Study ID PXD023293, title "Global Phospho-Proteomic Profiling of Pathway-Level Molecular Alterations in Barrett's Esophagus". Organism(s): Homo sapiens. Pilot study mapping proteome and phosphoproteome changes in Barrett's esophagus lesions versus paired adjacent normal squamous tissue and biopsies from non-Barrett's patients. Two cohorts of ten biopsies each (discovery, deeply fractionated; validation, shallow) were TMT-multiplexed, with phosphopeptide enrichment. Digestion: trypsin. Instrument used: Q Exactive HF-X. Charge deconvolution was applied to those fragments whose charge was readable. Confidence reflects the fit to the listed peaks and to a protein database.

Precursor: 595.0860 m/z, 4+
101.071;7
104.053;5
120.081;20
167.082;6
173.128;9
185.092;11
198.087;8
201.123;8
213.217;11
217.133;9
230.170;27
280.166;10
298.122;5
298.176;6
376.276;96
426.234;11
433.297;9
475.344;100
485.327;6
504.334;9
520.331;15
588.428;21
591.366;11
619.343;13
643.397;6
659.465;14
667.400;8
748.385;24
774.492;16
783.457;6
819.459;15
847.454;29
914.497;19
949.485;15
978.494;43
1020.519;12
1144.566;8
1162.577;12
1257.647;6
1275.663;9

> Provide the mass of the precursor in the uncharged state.
It is 2376.315 Da, since (m/z − 1.00728) × 4 gives that value.

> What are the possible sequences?
1. M[+15.9949]NK[+229.1629]EVMPSIQSLDALVK[+229.1629] (0.99)

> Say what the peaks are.
y_2 = 475.344; y_1 = 376.276; b_6 = 978.494; b_5 = 847.454; cleaved tag = 230.170; b_4 = 748.385; y_3 = 588.428; b_6-CH4SO = 914.497; y_5 = 774.492; a_5 = 819.459; y_4 = 659.465; b_3 = 619.343; b_8 = 1162.577; internal PS = 185.092; internal PSIQ = 426.234; internal PSI-H2O = 280.166; internal SI-CO = 173.128; b_9 = 1275.663; b_8-H2O = 1144.566; b_2-CH4SO = 198.087; internal SI = 201.123; imm Q = 101.071; b_9-H2O = 1257.647; b_5-CH4SO = 783.457; internal PSI = 298.176; internal PS-H2O = 167.082; imm M = 104.053

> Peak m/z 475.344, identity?
At m/z 475.344: y_2, corresponding to the last 2 residues (VK), charge 1+.